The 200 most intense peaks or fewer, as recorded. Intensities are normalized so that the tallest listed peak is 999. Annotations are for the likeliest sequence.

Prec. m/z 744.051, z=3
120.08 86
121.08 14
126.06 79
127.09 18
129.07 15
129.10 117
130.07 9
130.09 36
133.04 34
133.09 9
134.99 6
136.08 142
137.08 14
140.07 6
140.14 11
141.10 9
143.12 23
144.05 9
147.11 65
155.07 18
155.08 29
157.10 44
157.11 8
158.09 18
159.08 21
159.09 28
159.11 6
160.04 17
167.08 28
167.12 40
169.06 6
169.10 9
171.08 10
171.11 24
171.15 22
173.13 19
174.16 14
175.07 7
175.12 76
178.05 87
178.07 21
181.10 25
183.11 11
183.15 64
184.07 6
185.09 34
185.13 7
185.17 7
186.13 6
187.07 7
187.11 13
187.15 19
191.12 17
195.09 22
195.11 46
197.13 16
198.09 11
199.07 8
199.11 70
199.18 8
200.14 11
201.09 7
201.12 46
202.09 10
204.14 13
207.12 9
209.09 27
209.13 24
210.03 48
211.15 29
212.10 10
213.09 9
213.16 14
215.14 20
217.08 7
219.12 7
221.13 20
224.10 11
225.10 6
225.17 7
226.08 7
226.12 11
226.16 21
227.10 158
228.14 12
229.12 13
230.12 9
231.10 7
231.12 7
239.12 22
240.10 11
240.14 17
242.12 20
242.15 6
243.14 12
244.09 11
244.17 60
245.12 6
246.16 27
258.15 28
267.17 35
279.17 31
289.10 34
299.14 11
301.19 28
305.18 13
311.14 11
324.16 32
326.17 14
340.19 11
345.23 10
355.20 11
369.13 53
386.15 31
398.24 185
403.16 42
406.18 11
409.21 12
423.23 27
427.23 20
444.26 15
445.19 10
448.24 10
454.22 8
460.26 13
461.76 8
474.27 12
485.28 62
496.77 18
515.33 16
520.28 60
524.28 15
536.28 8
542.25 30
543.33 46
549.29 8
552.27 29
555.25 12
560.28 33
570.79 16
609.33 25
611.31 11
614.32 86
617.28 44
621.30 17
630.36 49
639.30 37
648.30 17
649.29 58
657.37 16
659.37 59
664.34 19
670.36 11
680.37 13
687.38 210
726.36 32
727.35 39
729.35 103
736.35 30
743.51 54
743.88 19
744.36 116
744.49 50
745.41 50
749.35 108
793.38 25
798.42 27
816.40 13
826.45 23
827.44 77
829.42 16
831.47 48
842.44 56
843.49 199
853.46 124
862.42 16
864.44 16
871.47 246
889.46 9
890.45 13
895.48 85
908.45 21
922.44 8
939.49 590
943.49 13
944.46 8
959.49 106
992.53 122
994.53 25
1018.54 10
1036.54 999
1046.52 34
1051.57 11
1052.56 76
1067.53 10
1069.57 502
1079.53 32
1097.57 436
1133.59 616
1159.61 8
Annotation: 127.09 -> b2-NH3²⁺, 129.10 -> y1-H2O, 130.09 -> y1-NH3, 147.11 -> y1, 155.08 -> internal-GP, 157.10 -> internal-PS-CO, 159.11 -> internal-SV-CO, 167.08 -> internal-PS-H2O, 167.12 -> internal-PP-CO, 169.10 -> internal-SV-H2O, 173.13 -> internal-LS-CO, 175.07 -> internal-SS, 183.11 -> internal-LS-H2O, 183.15 -> internal-PL-CO, 185.09 -> internal-PS, 187.11 -> internal-SV, 195.11 -> internal-PP, 199.07 -> internal-ES-H2O, 199.11 -> internal-PE-CO, 201.12 -> internal-LS, 209.09 -> internal-PE-H2O, 211.15 -> internal-PL, 217.08 -> internal-ES, 224.10 -> internal-SGP-H2O, 226.16 -> y2-H2O, 227.10 -> internal-PE, 229.12 -> internal-LD, 242.12 -> internal-SGP, 244.17 -> y2, 301.19 -> y3, 324.16 -> internal-PEP, 326.17 -> internal-PLD, 398.24 -> y4, 423.23 -> internal-PPLD, 427.23 -> b4-NH3, 444.26 -> b4, 485.28 -> y5, 515.33 -> a5, 520.28 -> internal-PPPLD, 542.25 -> internal-PLDES, 543.33 -> b5, 549.29 -> b11²⁺, 552.27 -> internal-PPLDE, 614.32 -> y6, 630.36 -> b6, 639.30 -> internal-PPLDES, 670.36 -> b7-NH3, 687.38 -> b7, 729.35 -> y7, 842.44 -> y8, 853.46 -> b9-H2O, 864.44 -> b17-H2O²⁺, 871.47 -> b9, 908.45 -> b18-NH3²⁺, 939.49 -> y9, 1036.54 -> y10, 1069.57 -> a11, 1097.57 -> b11, 1133.59 -> y11
Candidate: RLSSVSGPSPEPPPLDESPGPK
Est. probability: 99%
Modified residues: none
Formula: C97H156N26O34
Monoisotopic mass: 2229.1277 Da
Intensity explained: 61%
Bond coverage: 16 of 21
Protein match: Caskin-2 (CASKIN2, Q8WXE0)
Organism: Homo sapiens
Neutral mass: 2229.131 Da

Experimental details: In terms of species, the sample is from Homo sapiens. The sample: strain: Jurkat clone E6-1; material: cells; medium: RPMI-1640 with 10% FBS. Enzyme: trypsin. Instrument | Q Exactive. Note that fragments of known charge are reported as if singly charged.